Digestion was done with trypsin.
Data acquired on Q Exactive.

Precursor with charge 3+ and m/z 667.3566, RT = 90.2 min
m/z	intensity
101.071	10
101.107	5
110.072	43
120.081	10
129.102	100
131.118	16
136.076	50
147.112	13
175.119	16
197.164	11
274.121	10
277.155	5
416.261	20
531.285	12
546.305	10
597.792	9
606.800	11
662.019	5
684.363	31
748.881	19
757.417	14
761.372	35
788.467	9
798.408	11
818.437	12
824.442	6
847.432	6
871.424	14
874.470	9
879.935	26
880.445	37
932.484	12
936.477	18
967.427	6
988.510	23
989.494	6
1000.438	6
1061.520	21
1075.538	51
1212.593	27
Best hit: KLYVGNLHSNITEDQLR
Match probability: 0.99
Molecular formula: C87H142N26O28
Theoretical neutral mass: 1999.0487 Da
Neutral mass: 1999.048 Da
Residues whose order the peaks leave open: G5-L7, T12-E13, Q15-L16
Annotated peaks:
1075.54: y9
136.08: Y immonium
110.07: H immonium
761.37: y6
1212.59: y10
879.94: y15++
988.51: y8
416.26: y3
748.88: y13++
936.48: y16++
175.12: y1
871.42: y15-NH3++
531.29: y4
606.80: y10++
798.41: y14++
101.07: Q immonium
788.47: b7
874.47: y7
597.79: y10-H2O++
277.16: internal LY
101.11: a1